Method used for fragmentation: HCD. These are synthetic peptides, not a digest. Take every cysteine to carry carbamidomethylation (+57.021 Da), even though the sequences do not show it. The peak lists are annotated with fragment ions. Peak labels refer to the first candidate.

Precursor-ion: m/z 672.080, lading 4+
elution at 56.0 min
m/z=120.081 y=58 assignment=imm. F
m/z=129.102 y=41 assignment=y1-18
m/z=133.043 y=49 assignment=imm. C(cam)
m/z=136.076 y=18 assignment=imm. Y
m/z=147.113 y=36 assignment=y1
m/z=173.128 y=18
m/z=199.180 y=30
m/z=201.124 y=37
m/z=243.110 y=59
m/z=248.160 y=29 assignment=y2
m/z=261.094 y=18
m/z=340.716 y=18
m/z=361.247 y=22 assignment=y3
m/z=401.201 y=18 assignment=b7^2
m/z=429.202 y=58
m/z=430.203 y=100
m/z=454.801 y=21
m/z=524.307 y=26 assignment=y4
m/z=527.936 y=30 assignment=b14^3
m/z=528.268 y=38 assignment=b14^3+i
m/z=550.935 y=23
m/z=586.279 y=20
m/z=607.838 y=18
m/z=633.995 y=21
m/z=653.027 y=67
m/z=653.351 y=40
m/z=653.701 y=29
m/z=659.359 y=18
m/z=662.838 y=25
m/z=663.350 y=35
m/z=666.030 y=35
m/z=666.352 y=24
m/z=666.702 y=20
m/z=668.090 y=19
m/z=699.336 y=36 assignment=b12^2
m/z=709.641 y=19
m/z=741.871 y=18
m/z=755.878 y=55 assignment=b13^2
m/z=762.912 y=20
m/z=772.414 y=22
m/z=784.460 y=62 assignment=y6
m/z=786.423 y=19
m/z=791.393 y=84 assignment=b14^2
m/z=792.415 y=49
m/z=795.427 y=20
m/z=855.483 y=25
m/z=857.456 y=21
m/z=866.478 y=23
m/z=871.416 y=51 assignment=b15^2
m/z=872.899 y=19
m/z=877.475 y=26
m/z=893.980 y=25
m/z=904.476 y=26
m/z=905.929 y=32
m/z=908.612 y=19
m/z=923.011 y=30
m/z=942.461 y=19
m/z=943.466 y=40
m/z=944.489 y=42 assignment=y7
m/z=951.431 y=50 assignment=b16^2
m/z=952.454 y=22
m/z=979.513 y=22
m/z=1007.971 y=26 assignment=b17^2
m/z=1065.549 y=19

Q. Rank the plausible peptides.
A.
  KHTASFESIQHMIACCIFYITK (99%)

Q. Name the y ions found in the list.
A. y1, y2, y3, y4, y6 and y7.

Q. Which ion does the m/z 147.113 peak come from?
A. The ion y1 gives the peak at m/z 147.113; it corresponds to the last residue (K), charge 1+.

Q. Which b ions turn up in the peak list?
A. b7, b12, b13, b14, b15, b16 and b17.